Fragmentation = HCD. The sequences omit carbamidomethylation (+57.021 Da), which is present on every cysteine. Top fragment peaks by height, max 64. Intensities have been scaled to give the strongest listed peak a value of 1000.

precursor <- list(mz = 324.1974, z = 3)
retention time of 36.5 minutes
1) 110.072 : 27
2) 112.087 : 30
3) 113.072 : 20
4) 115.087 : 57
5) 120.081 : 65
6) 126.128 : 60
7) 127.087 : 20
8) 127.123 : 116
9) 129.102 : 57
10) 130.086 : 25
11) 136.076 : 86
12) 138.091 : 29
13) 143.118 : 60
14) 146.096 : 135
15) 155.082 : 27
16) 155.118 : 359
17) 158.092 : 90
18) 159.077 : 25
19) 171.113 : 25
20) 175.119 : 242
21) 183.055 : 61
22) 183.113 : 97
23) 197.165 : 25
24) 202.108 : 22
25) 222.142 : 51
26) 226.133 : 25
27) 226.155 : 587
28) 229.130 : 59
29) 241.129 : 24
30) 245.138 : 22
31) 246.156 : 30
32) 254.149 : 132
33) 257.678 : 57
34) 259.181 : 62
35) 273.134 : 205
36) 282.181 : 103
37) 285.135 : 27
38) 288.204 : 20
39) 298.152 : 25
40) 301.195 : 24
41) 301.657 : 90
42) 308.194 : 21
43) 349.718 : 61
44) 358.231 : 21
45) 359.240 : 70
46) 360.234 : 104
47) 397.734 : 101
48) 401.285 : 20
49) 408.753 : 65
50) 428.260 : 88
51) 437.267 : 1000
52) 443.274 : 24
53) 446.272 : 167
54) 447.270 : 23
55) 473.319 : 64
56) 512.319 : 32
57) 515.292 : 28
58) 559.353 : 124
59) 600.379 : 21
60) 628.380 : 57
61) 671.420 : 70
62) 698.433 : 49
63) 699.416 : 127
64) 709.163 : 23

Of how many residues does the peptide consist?
It contains 9 residues.

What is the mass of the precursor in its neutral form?
Subtract 1.00728 from the m/z and multiply the result by 3: 969.570 Da.

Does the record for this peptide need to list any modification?
No, there is none to report.

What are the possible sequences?
* PGTRLSLAR, probability 99%

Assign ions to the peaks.
437.27 [y8^2], 175.12 [y1], 446.27 [y4], 559.35 [y5], 158.09 [y1-17], 428.26 [y4-18], 359.24 [y3], 408.75 [y7^2], 349.72 [y6-17^2], 229.13 [y2-17], 698.43 [y6-17], 246.16 [y2], 112.09 [immonium R-17], 155.08 [b2], 358.23 [y6^2], 127.09 [a2]

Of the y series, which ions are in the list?
y1, y2, y3, y4, y5, y6, y7 and y8.

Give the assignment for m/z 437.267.
m/z 437.267 corresponds to y8^2, i.e. the last 8 residues (GTRLSLAR), charge 2+.